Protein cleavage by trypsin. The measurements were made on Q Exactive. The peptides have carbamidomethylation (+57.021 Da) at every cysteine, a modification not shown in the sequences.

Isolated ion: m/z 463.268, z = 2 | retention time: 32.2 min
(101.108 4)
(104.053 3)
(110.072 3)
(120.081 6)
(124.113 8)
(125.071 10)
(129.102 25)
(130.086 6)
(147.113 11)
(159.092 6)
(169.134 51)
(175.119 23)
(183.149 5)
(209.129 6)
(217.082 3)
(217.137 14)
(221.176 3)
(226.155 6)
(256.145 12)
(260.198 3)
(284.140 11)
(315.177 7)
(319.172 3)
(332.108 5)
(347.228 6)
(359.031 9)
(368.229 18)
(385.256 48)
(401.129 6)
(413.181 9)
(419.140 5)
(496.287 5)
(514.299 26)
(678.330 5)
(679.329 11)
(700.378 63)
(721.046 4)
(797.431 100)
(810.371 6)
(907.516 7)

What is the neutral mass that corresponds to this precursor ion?
924.521 Da, found by subtracting 1.00728 from the m/z and multiplying the difference by 2.

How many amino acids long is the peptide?
It contains 7 residues.

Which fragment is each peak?
  101.108 a1
  159.092 imm. W
  175.119 y1
  209.129 b2-NH3
  226.155 b2
  256.145 int(PW-CO)
  284.140 int(PW)
  368.229 y3-NH3
  385.256 y3
  413.181 int(PWE)
  496.287 y4-H2O
  514.299 y4
  700.378 y5
  797.431 y6

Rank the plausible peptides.
KPWEPLR (0.99)

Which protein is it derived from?
Large ribosomal subunit protein uL13 (rplM, A0A0B7GQB7, Treponema phagedenis), residues 96 to 102.

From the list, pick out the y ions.
y1, y3, y4, y5 and y6.

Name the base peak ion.
For m/z 797.431, the assignment is y6: the last 6 residues (PWEPLR), charge 1+.

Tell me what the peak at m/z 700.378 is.
The peak at m/z 700.378 is assigned to y5, which represents the last 5 residues (WEPLR), charge 1+.